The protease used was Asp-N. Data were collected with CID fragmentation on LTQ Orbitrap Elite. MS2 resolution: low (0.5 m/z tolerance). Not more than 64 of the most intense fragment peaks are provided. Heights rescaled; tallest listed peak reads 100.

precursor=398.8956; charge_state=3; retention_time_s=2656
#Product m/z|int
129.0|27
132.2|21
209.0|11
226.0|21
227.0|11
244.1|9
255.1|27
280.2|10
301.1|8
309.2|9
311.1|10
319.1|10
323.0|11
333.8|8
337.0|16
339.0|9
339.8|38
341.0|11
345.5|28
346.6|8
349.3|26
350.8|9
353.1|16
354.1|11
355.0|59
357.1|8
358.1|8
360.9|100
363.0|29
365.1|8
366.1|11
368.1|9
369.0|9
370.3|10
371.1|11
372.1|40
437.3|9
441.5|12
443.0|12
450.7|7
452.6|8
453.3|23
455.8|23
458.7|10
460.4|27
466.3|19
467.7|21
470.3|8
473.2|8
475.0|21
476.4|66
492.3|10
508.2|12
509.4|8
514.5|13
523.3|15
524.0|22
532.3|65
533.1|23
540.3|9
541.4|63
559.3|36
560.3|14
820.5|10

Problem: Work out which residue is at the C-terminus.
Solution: It is leucine or isoleucine (L/I).

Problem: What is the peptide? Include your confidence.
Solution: DKYTKVKAEL - 0.99

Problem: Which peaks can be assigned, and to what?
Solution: 360.9: y(9)+++, 476.4: y(8)++, 532.3: b(9)++, 559.3: y(5), 460.4: y(4), 132.2: y(1), 560.3: y(5) isotope, 508.2: b(4), 280.2: y(5)++, 244.1: b(2), 540.3: y(9)++